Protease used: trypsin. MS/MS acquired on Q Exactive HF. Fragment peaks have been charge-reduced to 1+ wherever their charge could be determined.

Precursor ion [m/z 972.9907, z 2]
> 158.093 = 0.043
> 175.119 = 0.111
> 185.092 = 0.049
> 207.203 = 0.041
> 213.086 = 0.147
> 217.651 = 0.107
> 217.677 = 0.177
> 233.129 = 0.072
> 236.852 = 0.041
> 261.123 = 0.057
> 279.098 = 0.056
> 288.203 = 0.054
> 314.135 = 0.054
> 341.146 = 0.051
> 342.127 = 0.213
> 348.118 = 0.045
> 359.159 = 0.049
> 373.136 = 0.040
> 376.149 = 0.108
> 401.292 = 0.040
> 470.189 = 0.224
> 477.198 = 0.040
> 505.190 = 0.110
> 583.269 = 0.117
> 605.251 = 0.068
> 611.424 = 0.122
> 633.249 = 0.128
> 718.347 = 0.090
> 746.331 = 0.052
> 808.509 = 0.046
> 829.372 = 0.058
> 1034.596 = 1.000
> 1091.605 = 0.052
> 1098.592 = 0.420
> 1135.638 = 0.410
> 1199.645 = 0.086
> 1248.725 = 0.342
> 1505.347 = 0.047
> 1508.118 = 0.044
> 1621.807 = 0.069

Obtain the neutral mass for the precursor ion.
The m/z less the proton mass (1.00728), all multiplied by 2, is 1943.967 Da.

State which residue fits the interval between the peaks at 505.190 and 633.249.
Peak-to-peak difference 128.059; matches glutamine (Q), residue mass 128.059.

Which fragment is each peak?
y9-CH4SO 1034.596, y9 1098.592, y11-CH4SO 1248.725, int PDEQ 470.189, int PDE 342.127, b5 633.249, y5 611.424, int PDEQL 583.269, y1 175.119, b4 505.190, b3 376.149, y10 1199.645, a2 233.129, b7-H2O 829.372, b2 261.123, y2 288.203, b6 746.331, int PEN 341.146, y1-NH3 158.093, y3 401.292, a4 477.198, int DEQ 373.136

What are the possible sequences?
YPDEQLTPENM[+15.9949]PLILR
Confidence: confident

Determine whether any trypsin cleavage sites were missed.
No missed cleavages.

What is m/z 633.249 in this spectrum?
mz=633.249; ion=b5; description=the first 5 residues (YPDEQ), charge 1+

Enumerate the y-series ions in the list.
y1, y2, y3, y5, y9 and y10.

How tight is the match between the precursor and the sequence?
The calculated m/z comes out at 972.9904, for an error of +0.3 ppm.